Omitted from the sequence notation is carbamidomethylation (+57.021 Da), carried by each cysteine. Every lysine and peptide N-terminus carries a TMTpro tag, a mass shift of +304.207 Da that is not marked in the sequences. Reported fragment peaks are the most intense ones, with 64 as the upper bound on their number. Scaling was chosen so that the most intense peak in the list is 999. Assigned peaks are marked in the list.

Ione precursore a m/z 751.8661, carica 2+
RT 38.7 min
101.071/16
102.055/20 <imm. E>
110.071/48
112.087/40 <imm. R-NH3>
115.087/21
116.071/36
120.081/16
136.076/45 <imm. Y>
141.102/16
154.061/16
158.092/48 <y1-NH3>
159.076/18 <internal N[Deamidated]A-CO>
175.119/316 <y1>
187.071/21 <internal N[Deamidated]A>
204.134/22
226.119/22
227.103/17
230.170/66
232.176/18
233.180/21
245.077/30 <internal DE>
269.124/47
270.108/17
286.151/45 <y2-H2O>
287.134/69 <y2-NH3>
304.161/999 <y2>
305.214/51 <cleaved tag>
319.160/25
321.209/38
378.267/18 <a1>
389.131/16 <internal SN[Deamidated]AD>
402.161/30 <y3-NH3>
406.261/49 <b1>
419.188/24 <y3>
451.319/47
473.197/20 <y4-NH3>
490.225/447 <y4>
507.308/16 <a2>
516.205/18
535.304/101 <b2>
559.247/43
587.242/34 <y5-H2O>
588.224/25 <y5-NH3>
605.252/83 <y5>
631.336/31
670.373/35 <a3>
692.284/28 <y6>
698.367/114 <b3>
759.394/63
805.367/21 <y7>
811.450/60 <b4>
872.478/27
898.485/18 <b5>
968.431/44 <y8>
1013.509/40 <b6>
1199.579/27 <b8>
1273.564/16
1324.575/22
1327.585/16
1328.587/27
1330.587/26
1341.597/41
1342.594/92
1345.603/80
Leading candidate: TEYLSN[Deamidated]ADER
Conf.: 0.99
Modified residues: deamidation on N6
Formula: C57[13C]7H100N14[15N]2O25
Error: -3.0 ppm
Intensity explained: 74%
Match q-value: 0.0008
Protein match: Cytoplasmic dynein 1 heavy chain 1 (DYNC1H1, Q14204)
Order not shown by the fragments: none

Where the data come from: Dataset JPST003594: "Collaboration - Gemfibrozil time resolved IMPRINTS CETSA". The sample was taken from Homo sapiens. Recorded for this sample: strain: PC3; fraction: 18. Protease for the digest: trypsin. The mass spectrometer used was Q Exactive, with HCD as the fragmentation method.